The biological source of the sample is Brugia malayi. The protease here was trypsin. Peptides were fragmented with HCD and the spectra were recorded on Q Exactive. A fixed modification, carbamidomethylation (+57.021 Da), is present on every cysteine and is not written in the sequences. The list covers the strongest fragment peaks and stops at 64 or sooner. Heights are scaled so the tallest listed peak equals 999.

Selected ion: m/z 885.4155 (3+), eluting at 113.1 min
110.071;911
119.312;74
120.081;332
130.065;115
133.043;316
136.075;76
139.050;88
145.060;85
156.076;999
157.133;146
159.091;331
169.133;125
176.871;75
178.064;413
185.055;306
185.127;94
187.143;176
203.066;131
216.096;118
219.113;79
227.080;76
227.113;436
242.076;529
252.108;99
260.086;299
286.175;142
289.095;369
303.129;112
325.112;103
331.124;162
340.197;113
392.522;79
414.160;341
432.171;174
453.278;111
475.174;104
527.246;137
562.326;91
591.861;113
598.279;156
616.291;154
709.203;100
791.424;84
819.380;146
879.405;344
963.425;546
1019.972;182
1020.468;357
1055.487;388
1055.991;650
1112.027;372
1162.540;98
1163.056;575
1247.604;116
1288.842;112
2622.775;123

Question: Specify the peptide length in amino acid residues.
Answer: 24 residues long.

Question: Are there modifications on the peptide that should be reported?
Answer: No, none to report.

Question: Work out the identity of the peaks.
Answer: y1 at 156.076 | y2 at 227.113 | y3 at 340.197 | y4 at 453.278 | y11 at 1247.604 | y14 2+ at 819.380 | y16 2+ at 963.425 | y17 2+ at 1019.972 | y18 2+ at 1055.487 | y19 2+ at 1112.027 | b2 at 203.066 | b3 at 260.086 | b4 at 331.124 | b5 at 432.171 | b7 at 616.291 | b2-H2O at 185.055 | b3-H2O at 242.076 | b5-H2O at 414.160 | b6-H2O at 527.246 | b7-H2O at 598.279 | a4 at 303.129 | precursor-H2O 3+ at 879.405 | internal SG at 145.060 | internal LA-CO at 157.133 | internal LA at 185.127 | internal SGA at 216.096 | internal NH at 252.108 | internal ATL at 286.175 | internal CQ at 289.095 | internal CQW at 475.174 | immonium H at 110.071 | immonium F at 120.081 | immonium C(cam) at 133.043 | immonium W at 159.091 | y17 2+ iso1 at 1020.468 | y18 2+ iso1 at 1055.991

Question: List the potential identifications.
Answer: {"DSGATLAICQWGFDDEANHLLLAH": "99%"}

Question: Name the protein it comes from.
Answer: T-complex protein 1 subunit epsilon (Bma-cct-5, A0A4E9F855), residues 295 to 318.

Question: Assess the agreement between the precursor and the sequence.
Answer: The calculated m/z equals 885.4150; accordingly, the error equals +0.6 ppm.

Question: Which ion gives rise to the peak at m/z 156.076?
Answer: At m/z 156.076: y1, corresponding to the last residue (H), charge 1+.